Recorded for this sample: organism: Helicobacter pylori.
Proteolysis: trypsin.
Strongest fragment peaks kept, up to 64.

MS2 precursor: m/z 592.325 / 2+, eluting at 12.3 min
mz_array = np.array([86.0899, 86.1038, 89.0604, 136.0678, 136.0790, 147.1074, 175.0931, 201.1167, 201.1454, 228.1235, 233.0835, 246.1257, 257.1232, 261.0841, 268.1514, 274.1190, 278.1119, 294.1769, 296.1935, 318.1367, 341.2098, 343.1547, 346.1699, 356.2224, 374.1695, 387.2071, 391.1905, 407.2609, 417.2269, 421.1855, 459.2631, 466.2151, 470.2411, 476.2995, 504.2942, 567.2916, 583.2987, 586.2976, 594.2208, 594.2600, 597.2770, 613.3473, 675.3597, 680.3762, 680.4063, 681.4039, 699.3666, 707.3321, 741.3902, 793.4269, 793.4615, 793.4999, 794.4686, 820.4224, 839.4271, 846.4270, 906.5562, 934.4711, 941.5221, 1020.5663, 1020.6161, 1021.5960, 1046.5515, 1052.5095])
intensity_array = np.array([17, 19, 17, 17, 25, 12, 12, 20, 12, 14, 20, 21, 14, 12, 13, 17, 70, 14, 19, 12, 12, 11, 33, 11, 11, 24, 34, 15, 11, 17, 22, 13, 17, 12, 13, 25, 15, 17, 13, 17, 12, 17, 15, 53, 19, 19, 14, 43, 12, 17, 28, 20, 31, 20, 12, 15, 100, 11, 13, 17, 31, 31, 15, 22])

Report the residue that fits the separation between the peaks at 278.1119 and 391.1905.
The residue matching the gap of 113.0786 is leucine or isoleucine (L/I), residue mass 113.0841.

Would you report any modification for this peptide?
Yes, modified as follows: carbamidomethylation on C6.

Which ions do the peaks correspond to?
y_1 (147.1074), y_2 (294.1769), y_3 (407.2609), y_4 (567.2916), y_5 (680.3762), y_6 (793.4615), y_7 (906.5562), y_8 (1020.5663), b_2 (278.1119), b_3 (391.1905), b_4 (504.2942), b_2-NH3 (261.0841), b_3-NH3 (374.1695), a_1 (136.0790), prec-H2O++ (583.2987), internal-NLL (341.2098), internal-LLC(+57.02) (387.2071), internal-C(+57.02)LF (421.1855)

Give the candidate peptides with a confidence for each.
YNLLLC(+57.02)LFK [almost certain]
Likely interfering peptide: DINKLDFSIANAEIIIEC(+57.02)TGK, charge 4, m/z 591.81; its peaks: b_3 (343.1547), b_6 (699.3666), y_6 (707.3321), y_7 (820.4224), b_7 (846.4270), b_9 (1046.5515)